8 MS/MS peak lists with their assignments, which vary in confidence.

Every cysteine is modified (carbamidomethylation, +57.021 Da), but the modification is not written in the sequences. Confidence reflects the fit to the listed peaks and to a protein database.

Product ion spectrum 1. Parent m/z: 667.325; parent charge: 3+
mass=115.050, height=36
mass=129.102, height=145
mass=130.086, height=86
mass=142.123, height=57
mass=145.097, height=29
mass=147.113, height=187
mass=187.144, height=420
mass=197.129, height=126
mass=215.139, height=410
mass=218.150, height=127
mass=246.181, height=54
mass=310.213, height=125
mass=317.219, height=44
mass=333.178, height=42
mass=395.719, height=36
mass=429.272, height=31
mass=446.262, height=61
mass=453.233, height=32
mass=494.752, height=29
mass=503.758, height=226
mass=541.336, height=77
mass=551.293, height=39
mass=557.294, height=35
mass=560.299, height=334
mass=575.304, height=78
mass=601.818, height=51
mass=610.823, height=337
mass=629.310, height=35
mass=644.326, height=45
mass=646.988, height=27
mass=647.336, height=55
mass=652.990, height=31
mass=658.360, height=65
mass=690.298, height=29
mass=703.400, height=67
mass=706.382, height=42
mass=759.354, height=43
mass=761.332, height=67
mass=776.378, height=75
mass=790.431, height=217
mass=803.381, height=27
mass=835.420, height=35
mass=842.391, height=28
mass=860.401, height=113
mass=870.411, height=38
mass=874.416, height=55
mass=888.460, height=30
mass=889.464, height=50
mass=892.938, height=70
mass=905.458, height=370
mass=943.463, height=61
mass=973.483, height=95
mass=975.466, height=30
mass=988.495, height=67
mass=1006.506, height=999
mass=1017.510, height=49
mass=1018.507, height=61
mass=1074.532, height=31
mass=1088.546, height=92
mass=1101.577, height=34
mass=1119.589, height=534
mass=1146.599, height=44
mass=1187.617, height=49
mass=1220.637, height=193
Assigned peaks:
560.299,y(5)
147.113,y(1)
129.102,y(1)-H2O
218.150,y(2)
130.086,y(1)-NH3
776.378,y(7)
892.938,y(15)++
1018.507,y(9)
943.463,y(16)++
647.336,y(6)
889.464,y(8)
1146.599,y(10)
759.354,y(7)-NH3
706.382,y(12)++
333.178,y(3)
629.310,y(16)+++
835.420,y(14)++
Best candidate: (ac)-ATDEEHKKEIESQVDAK with an M+1 precursor (confidence 99%)
Formula: C83H135N23O34; Precursor neutral mass: 1998.953 Da (M+1 peak)

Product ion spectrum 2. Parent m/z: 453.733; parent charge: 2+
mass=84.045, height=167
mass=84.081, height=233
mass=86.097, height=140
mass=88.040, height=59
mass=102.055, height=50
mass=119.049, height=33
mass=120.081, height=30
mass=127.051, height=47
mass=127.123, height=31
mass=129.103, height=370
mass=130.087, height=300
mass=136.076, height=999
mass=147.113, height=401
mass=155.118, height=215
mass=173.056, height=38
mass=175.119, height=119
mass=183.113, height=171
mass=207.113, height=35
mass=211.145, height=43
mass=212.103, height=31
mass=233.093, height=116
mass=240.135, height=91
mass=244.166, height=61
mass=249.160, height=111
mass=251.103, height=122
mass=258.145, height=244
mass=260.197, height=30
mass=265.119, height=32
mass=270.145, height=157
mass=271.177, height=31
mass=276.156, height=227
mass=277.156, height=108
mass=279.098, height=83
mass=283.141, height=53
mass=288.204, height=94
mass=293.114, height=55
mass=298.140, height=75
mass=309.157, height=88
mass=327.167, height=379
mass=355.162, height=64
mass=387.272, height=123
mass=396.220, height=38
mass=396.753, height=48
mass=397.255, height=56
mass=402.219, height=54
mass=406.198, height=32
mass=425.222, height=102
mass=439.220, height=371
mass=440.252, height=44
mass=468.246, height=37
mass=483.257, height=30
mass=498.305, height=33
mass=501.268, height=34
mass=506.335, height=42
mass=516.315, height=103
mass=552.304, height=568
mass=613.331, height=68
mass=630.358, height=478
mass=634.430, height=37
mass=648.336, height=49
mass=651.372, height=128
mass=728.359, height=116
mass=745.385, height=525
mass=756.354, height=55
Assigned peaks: no assignments
Best candidate: not identified
Precursor neutral mass: 905.451 Da

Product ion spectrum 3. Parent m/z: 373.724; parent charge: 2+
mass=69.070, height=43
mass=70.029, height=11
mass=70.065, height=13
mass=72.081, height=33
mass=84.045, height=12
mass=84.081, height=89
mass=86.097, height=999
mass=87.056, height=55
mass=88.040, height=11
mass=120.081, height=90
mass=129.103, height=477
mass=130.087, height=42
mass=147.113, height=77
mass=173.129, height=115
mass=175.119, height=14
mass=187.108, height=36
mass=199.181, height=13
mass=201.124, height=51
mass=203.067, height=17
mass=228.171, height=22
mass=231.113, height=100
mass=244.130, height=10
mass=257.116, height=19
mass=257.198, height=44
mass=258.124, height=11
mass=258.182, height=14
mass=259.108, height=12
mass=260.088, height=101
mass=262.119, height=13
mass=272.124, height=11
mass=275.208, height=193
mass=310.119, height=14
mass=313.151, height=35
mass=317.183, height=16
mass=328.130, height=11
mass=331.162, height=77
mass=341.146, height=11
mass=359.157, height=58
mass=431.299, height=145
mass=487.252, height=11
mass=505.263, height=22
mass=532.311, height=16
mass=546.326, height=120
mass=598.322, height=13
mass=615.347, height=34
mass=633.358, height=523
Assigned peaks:
129.103,y(1)-H2O
431.299,y(4)
546.326,y(5)
173.129,a(2)
84.081,imm. K-NH3
147.113,y(1)
201.124,b(2)
130.087,y(1)-NH3
72.081,imm. V
228.171,y(2)-H2O
Best candidate: TVN(deam)GKVK (confidence 90%); alternatively TVN(deam)GVKK (confidence 10%)
The peaks leave doubt about the order of one residue pair.
Formula: C32H59N9O11; Precursor neutral mass: 745.433 Da

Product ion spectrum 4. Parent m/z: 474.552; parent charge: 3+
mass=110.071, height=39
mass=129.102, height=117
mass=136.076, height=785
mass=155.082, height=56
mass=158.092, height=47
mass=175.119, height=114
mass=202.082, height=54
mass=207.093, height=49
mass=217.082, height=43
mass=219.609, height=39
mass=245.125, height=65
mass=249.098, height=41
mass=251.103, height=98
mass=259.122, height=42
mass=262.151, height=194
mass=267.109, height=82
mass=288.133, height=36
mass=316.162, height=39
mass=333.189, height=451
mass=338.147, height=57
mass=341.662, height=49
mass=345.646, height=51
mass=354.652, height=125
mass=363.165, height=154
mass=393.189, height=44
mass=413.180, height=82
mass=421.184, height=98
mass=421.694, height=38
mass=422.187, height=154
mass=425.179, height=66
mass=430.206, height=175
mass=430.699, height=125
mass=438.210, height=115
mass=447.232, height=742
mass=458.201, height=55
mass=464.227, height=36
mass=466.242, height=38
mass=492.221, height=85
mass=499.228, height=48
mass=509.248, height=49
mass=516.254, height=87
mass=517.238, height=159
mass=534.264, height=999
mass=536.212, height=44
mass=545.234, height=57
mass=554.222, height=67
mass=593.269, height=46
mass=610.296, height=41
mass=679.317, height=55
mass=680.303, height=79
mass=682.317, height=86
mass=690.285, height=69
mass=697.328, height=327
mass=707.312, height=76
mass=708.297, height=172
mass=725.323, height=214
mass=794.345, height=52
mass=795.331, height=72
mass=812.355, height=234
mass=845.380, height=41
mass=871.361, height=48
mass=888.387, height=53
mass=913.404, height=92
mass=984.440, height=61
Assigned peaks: no assignments
Best candidate: none found
Precursor neutral mass: 1420.634 Da

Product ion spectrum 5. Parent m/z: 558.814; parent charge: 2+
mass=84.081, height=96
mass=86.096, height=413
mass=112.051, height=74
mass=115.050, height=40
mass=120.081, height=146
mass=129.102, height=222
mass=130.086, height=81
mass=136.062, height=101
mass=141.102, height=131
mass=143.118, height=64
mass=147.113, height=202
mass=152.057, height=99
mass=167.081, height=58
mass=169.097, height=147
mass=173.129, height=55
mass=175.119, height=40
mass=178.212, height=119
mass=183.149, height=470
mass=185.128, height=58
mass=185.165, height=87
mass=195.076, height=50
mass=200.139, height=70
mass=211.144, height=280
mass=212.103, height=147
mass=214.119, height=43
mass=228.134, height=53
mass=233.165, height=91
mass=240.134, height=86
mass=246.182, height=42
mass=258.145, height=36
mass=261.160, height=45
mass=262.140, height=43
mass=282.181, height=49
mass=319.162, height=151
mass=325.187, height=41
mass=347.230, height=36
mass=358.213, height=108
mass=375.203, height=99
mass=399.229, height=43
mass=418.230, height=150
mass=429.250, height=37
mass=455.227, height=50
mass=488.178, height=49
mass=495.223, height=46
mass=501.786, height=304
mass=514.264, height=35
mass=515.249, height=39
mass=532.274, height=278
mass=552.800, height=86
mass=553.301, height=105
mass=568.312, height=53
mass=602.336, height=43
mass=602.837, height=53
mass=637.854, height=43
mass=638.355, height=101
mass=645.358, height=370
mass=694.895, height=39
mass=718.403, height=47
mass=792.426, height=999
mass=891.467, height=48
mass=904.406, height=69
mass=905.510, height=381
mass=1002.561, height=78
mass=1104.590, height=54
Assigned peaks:
792.426,y(7)
183.149,int PL-CO
86.096,imm. L/I
905.510,y(8)
645.358,y(6)
501.786,y(9)++
211.144,int PL
532.274,y(5)
129.102,y(1)-H2O
147.113,y(1)
319.162,y(3)
418.230,y(4)
120.081,imm. F
358.213,int PLF
375.203,int FIN
84.081,imm. K-NH3
233.165,int LF-CO
130.086,y(1)-NH3
1002.561,y(9)
200.139,int IN-CO
228.134,int IN
261.160,int LF
262.140,y(2)
214.119,int NV
515.249,y(5)-NH3
514.264,y(5)-H2O
Best candidate: (ac)-APLFINVGDK with an M+1 precursor (confidence 90%)
Formula: C52H82N12O15; Precursor neutral mass: 1115.613 Da (M+1 peak)

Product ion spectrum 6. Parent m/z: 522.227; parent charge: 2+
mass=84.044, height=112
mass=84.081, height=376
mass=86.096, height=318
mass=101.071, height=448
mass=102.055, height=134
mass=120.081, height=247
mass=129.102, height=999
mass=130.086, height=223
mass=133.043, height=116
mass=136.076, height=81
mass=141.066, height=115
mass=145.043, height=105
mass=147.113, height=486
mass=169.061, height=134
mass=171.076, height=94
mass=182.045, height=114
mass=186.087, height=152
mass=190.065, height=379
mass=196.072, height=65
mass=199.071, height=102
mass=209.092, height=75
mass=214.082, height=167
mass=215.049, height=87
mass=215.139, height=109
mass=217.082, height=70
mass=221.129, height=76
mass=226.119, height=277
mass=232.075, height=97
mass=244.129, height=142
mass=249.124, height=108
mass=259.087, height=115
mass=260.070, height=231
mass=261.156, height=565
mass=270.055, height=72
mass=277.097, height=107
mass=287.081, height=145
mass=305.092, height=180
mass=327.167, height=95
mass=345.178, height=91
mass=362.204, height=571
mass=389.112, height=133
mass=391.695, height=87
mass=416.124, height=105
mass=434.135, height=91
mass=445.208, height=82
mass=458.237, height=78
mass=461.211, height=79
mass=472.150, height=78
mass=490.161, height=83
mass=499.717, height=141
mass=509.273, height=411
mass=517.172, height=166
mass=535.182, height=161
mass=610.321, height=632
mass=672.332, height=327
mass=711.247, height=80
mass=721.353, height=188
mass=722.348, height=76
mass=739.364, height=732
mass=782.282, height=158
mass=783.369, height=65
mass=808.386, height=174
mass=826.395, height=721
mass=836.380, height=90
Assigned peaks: no assignments
Best candidate: unidentified
Precursor neutral mass: 1042.439 Da

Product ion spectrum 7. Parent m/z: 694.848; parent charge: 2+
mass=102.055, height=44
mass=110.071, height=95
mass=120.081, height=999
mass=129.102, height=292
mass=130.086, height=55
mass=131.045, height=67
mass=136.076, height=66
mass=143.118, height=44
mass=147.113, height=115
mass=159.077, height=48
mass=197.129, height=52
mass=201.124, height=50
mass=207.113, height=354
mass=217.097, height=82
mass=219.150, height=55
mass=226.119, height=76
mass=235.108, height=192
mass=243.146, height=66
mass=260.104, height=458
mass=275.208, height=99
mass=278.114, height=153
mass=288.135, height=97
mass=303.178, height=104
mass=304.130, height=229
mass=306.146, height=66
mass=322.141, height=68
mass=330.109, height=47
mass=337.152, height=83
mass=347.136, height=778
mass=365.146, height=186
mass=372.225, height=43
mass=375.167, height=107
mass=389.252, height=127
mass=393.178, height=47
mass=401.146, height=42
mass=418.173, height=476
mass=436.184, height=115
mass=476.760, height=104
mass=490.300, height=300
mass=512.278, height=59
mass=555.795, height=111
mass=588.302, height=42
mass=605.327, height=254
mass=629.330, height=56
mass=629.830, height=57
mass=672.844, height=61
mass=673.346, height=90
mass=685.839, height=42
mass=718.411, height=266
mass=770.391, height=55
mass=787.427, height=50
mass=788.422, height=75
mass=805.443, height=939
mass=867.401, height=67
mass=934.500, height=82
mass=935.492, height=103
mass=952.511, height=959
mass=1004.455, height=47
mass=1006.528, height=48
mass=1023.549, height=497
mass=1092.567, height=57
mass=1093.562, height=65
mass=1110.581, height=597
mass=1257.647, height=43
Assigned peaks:
120.081,imm. F
952.511,y(8)
805.443,y(7)
1110.581,y(10)
1023.549,y(9)
207.113,int FS-CO
490.300,y(4)
129.102,y(1)-H2O
718.411,y(6)
605.327,y(5)
235.108,int FS
389.252,y(3)
147.113,y(1)
555.795,y(10)++
476.760,y(8)++
935.492,y(8)-NH3
275.208,y(2)
288.135,int FSA-H2O
217.097,int FS-H2O
934.500,y(8)-H2O
788.422,y(7)-NH3
243.146,int NK
306.146,int FSA
1093.562,y(10)-NH3
512.278,y(9)++
629.830,y(11)++ isotope
1092.567,y(10)-H2O
629.330,y(11)++
130.086,y(1)-NH3
201.124,int SL
787.427,y(7)-H2O
159.077,int SA
1006.528,y(9)-NH3
393.178,int SAFS
102.055,a(1)
372.225,y(3)-NH3
1257.647,y(11)
588.302,y(5)-NH3
Best candidate: (ac)-SFSAFSLDTNKK with an M+2 precursor (confidence 90%)
Formula: C62H95N15O21; Precursor neutral mass: 1387.681 Da (M+2 peak)

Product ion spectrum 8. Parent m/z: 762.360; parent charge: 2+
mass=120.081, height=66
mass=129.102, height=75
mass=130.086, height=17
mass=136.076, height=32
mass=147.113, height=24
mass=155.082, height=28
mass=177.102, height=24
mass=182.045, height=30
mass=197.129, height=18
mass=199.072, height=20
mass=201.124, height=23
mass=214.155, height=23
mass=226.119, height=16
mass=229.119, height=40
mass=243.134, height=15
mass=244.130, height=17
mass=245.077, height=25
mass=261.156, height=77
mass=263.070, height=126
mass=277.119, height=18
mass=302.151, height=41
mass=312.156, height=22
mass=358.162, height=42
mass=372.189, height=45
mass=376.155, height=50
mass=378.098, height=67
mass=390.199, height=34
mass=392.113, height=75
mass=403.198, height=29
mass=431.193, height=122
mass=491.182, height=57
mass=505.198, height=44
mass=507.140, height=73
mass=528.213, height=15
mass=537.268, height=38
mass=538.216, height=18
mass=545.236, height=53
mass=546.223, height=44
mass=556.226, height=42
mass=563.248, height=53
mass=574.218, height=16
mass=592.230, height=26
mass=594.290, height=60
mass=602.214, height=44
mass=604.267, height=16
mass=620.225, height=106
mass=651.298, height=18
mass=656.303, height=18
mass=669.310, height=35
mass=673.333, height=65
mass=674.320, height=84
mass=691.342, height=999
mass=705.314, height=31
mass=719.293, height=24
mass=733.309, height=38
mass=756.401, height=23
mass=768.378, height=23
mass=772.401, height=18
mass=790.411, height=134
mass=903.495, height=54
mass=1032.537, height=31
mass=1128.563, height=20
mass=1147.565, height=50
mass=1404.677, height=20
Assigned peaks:
691.342,y(6)
790.411,y(7)
263.070,int DM(ox)
431.193,int PGFE
620.225,b(5)
674.320,y(6)-NH3
261.156,y(2)
129.102,y(1)-H2O
392.113,int M(ox)DE
507.140,int DM(ox)DE
378.098,int DM(ox)D
120.081,imm. F
673.333,y(6)-H2O
594.290,y(5)
491.182,b(4)
903.495,y(8)
545.236,int PGFEN
376.155,b(3)
1147.565,y(10)
372.189,y(3)-H2O
505.198,int M(ox)DEL
602.214,b(5)-H2O
358.162,int DEL
556.226,b(5)-CH4SO
302.151,int PGF
229.119,b(2)
733.309,b(6)
537.268,y(4)
669.310,b(6)-CH4SO
390.199,y(3)
1032.537,y(9)
705.314,y(12)++
155.082,int PG
592.230,a(5)
245.077,int DE
147.113,y(1)
201.124,a(2)
768.378,b(7)-CH4SO
312.156,b(3)-CH4SO
772.401,y(7)-H2O
277.119,int FE
197.129,int VP
130.086,y(1)-NH3
244.130,y(2)-NH3
243.134,int EL
Best candidate: LDM(ox)DELVPGFENK with an M+1 precursor (confidence 99%)
Formula: C66H103N15O24S; Precursor neutral mass: 1522.705 Da (M+1 peak)

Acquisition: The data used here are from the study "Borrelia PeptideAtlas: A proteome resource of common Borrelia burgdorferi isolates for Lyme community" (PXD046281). Origin (species): Borreliella burgdorferi.